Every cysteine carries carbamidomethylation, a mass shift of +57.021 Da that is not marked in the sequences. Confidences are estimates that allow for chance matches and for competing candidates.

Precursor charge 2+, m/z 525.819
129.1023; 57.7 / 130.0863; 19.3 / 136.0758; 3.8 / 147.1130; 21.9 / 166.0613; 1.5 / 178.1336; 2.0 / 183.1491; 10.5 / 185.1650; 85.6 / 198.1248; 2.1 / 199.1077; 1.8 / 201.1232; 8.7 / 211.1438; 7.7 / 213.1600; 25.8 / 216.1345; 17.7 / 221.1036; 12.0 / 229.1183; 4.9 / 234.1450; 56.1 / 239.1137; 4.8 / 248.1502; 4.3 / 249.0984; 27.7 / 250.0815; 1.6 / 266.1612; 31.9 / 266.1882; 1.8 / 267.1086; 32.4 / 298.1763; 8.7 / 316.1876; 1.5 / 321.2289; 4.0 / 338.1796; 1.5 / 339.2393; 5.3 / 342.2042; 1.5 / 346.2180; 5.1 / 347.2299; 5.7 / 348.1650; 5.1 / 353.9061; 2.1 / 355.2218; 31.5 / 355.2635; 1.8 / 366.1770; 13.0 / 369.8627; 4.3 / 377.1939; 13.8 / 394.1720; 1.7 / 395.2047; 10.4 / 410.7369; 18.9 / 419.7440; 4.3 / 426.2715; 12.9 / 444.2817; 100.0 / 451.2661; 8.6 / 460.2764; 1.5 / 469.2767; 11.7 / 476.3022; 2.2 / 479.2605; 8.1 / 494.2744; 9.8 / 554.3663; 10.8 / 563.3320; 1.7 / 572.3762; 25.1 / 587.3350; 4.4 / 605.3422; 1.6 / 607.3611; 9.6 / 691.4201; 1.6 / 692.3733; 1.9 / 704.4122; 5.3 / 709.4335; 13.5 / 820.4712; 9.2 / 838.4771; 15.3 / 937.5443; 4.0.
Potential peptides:
1. IVEHKPISK (confident)
Mods: none; Molecular formula: C48H83N13O13; Theoretical neutral mass: 1049.6233 Da; Source protein: Small ribosomal subunit protein uS17 (rpsQ, Q73PM3); Organism: Treponema denticola; Measured neutral mass: 1049.623 Da; Order not fixed by the main ion series: none
Assigned peaks:
mz,ion
129.10,y(1)-H2O
130.09,y(1)-NH3
147.11,y(1)
183.15,int(PI-CO)
185.17,a(2)
201.12,int(IS)
211.14,int(PI)
213.16,b(2)
216.13,y(2)-H2O
229.12,int(VE)
234.15,y(2)
239.11,int(EH-CO)
249.10,int(EH-H2O)
266.16,int(HK)
267.11,int(EH)
298.18,int(PIS)
339.24,int(KPI)
342.20,b(3)
346.22,y(6)-H2O(2+)
347.23,y(3)
348.17,int(VEH-H2O)
355.22,y(6)(2+)
366.18,int(VEH)
377.19,int(EHK-H2O)
395.20,int(EHK)
410.74,y(7)-H2O(2+)
419.74,y(7)(2+)
426.27,y(4)-H2O
444.28,y(4)
451.27,a(4)
460.28,y(8)-H2O(2+)
469.28,y(8)(2+)
479.26,b(4)
494.27,int(VEHK)
554.37,y(5)-H2O
572.38,y(5)
607.36,b(5)
691.42,y(6)-H2O
704.41,b(6)
709.43,y(6)
820.47,y(7)-H2O
838.48,y(7)
937.54,y(8)

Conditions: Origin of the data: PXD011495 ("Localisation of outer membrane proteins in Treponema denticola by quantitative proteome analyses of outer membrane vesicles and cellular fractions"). This sample is of Treponema denticola ATCC 35405 origin. The sample: strain: ATCC 35405. The digesting enzyme was trypsin. The instrument used was Q Exactive.